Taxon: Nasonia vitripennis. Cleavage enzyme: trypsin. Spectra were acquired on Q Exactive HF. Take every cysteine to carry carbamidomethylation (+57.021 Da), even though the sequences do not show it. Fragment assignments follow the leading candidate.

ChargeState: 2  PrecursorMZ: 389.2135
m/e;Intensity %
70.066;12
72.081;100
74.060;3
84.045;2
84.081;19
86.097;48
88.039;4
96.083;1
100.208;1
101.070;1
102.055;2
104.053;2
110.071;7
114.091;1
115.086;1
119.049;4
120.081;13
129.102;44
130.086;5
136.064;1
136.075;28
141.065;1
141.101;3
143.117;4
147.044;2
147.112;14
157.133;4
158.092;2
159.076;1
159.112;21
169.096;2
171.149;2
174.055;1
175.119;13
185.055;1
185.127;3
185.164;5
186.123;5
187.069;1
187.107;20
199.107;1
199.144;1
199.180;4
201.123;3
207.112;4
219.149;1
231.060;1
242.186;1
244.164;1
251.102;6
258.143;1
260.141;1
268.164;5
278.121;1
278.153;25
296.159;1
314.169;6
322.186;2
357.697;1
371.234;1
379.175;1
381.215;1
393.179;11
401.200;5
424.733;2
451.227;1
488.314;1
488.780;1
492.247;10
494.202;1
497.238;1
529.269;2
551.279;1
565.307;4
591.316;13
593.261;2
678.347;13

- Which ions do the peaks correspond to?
  y1 = 147.112, y2 = 278.153, y3 = 393.179, y4 = 492.247, y5 = 591.316, y5^2+ = 296.159, y6 = 678.347, b2 = 187.107, y1-H2O = 129.102, y1-NH3 = 130.086, y2-H2O = 260.141, b2-H2O = 169.096, b3-H2O = 268.164, a2 = 159.112, internal-VV-CO = 171.149, internal-VV = 199.144, internal-VVD = 314.169, internal-SVVD = 401.200, Imm-V = 72.081, Imm-K-NH3 = 84.081, Imm-D = 88.039, Imm-M = 104.053

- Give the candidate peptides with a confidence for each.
  VSVVDMK - 0.99

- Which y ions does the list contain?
  y1, y2, y3, y4, y5 and y6.